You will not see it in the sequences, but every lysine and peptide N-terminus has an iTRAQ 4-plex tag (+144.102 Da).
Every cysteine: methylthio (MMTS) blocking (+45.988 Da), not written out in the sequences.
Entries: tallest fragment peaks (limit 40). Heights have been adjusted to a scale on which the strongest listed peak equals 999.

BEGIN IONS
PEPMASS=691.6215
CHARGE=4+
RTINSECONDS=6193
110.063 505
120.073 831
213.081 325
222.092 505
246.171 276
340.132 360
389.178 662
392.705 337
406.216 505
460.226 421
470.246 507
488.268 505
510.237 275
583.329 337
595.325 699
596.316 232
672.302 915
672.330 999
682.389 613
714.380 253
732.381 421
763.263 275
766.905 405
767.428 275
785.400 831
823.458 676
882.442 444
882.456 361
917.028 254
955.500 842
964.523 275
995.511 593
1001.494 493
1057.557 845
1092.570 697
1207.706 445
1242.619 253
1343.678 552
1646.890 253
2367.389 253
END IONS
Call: EWPDLFSVLAQQLHSADVLASHR
Match probability: 90%
PTMs: only the fixed ones
Calculated monoisotopic mass: 2762.4262 Da
Mass error: +11.1 ppm
Explained intensity: 35%
Bonds covered: 10 of 22
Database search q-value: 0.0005
Residues whose order the peaks leave open: E1-W2, P3-D4, F6-V8, A10-L13, S15-D17, A20-R23
Annotated peaks: 672.302 is b4, 955.500 is y9, 785.400 is b5, 1092.570 is y10, 823.458 is y15(2+), 682.389 is y6, 470.246 is y4, 1001.494 is b7-H2O, 460.226 is b2, 766.905 is y14(2+), 583.329 is y5
Further peaks fit a co-eluting peptide: EDVWHALIVVITNAPDLHGYTVR [z=4] - 389.178 is b2, 732.381 is y6, 995.511 is b7, 1242.619 is y11, 1343.678 is y12

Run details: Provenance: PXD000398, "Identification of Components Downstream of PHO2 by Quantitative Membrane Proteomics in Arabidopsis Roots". Sample organism: Arabidopsis thaliana. Sample details: material: root; fraction: SCX fraction 48. Proteins were digested with trypsin. The spectra were recorded on TripleTOF 5600.